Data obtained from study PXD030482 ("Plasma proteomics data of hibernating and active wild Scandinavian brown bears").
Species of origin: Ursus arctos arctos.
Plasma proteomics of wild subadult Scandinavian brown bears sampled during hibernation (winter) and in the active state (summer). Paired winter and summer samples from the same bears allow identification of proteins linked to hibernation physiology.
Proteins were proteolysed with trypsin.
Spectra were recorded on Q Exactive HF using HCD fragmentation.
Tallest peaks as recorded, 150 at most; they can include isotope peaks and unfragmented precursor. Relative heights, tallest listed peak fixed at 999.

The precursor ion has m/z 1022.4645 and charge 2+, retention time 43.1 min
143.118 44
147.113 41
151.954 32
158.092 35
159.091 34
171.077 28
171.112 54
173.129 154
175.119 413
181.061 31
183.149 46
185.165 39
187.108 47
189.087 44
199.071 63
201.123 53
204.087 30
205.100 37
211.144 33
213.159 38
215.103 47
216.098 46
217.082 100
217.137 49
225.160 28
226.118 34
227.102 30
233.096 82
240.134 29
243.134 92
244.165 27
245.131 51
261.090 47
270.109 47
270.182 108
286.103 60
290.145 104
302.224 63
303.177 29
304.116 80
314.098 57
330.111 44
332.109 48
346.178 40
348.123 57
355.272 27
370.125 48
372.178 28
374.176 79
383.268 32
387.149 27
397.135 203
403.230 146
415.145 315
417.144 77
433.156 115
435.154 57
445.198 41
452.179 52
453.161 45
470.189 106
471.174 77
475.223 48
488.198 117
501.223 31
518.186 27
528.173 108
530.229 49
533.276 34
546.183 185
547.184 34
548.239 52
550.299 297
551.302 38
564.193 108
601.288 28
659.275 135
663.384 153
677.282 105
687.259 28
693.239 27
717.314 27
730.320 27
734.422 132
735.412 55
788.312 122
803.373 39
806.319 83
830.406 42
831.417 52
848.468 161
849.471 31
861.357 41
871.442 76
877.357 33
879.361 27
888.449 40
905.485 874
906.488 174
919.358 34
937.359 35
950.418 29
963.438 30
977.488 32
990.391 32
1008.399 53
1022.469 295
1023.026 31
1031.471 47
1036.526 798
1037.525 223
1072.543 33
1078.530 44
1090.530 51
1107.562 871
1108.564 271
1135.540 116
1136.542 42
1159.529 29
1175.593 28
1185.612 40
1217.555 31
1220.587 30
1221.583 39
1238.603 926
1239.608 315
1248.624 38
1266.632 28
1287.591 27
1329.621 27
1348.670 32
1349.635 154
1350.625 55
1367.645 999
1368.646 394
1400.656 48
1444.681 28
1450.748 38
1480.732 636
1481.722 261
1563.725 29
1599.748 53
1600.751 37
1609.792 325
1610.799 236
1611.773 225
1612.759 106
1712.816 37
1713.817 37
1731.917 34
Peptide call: ESDTMLEMAMGNALFLDR (prob. 99%)
Chemical formula: C85H138N22O30S3
Mass error: +1.6 ppm
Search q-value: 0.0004
Precursor neutral mass: 2042.914 Da
Residues whose order the peaks leave open: E1-S2
Interpreted peaks: 158.092 y1-NH3, 175.119 y1, 189.087 a2, 199.071 b2-H2O, 205.100 internal TM-CO, 217.082 b2, 217.137 internal ML-CO, 233.096 internal TM, 243.134 internal LE, 245.131 internal ML, 261.090 internal EM, 290.145 y2, 304.116 a3, 314.098 b3-H2O, 330.111 internal DTM-H2O, 332.109 b3, 346.178 internal TML, 348.123 internal DTM, 374.176 internal MLE, 403.230 y3, 415.145 b4-H2O, 433.156 b4, 435.154 internal SDTM, 475.223 internal TMLE, 533.276 y4-NH3, 546.183 b5-H2O, 547.184 b5-H2O iso1, 550.299 y4, 551.302 y4 iso1, 564.193 b5, 659.275 b6-H2O, 663.384 y5, 677.282 b6, 734.422 y6, 788.312 b7-H2O, 806.319 b7, 848.468 y7, 849.471 y7 iso1, 888.449 y8-NH3, 905.485 y8, 906.488 y8 iso1, 919.358 b8-H2O, 937.359 b8, 990.391 b9-H2O, 1008.399 b9, 1022.469 precursor++, 1036.526 y9, 1037.525 y9 iso1, 1090.530 y10-NH3, 1107.562 y10, 1108.564 y10 iso1, 1220.587 y11-H2O, 1221.583 y11-NH3, 1238.603 y11, 1239.608 y11 iso1, 1349.635 y12-H2O, 1367.645 y12, 1368.646 y12 iso1, 1480.732 y13, 1611.773 y14, 1712.816 y15, 1713.817 y15 iso1